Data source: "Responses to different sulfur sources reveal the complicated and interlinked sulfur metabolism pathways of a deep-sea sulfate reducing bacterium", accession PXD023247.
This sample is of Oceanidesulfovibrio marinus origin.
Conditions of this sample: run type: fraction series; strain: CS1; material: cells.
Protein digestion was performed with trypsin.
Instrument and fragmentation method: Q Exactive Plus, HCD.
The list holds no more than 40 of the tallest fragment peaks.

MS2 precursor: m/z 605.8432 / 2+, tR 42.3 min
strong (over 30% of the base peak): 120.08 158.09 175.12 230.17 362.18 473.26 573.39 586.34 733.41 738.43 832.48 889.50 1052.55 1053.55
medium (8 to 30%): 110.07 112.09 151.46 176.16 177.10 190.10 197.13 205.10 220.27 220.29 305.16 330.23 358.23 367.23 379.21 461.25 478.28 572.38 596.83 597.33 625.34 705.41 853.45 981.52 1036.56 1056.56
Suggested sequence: (+229.16)-QDLFVGFR (very strong, 99%)
Modified residues: a TMT 6/10/11-plex tag on the N-terminus
Theoretical neutral mass: 1209.6709 Da
Error: +0.8 ppm
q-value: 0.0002
Protein: TolC family protein (DQK91_01455, A0A6P1ZLE0)
Location: 174-181
Protein's organism: Oceanidesulfovibrio marinus
Order not fixed by the main ion series: none
Annotation: 175.12 y1; 379.21 y3; 478.28 y4; 625.34 y5; 738.43 y6; 853.45 y7; 358.23 b1; 473.26 b2; 586.34 b3; 733.41 b4; 832.48 b5; 889.50 b6; 1036.56 b7; 158.09 y1-NH3; 305.16 y2-NH3; 362.18 y3-NH3; 461.25 y4-NH3; 330.23 a1; 705.41 a4; 596.83 precursor-H2O++; 597.33 precursor-NH3++; 177.10 int. GF-CO; 205.10 int. GF; 112.09 imm(R-NH3); 120.08 imm(F); 230.17 whole tag